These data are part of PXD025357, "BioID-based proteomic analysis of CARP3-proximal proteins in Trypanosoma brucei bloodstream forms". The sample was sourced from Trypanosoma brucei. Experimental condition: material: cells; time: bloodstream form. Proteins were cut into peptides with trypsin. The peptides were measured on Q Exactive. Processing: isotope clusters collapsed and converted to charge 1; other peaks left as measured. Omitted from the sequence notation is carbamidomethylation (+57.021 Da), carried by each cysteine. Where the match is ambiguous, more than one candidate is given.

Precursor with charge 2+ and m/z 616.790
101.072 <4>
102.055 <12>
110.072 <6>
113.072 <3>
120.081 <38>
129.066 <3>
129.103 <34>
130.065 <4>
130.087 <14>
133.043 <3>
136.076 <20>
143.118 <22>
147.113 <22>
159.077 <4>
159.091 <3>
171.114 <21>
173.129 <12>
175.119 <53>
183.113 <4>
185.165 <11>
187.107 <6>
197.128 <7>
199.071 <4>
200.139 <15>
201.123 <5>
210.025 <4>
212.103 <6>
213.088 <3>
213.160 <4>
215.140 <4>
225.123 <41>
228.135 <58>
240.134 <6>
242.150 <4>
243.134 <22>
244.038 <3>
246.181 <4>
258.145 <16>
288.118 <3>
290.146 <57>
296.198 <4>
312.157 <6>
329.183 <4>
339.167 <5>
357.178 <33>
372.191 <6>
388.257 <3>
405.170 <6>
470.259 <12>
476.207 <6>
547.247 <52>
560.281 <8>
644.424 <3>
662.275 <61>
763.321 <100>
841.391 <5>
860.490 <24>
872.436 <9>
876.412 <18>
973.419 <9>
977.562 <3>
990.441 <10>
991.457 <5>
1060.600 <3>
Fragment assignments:
* 175.119 = y1 +R
* 290.146 = y2 +D
* 405.170 = y3 +D
* 476.207 = y4 +A
* 547.247 = y5 +A
* 662.275 = y6 +D
* 763.321 = y7 +T
* 876.412 = y8 +L
* 990.441 = y9 +N
* 243.134 = b2 +[+42.0106]-SL
* 357.178 = b3 +N
* 470.259 = b4 +L
* 973.419 = y9-NH3
* 225.123 = b2-H2O
* 339.167 = b3-H2O
* 102.055 = a1
* 215.140 = a2
* 329.183 = a3
* 200.139 = int LN-CO
* 228.135 = int LN
* 288.118 = int TDA
Possible peptides:
1. [+42.0106]-SLNLTDAADDR (0.99)
Formula: C49H81N15O22
Matched intensity: 61%
Cleavages seen: 9 of 10
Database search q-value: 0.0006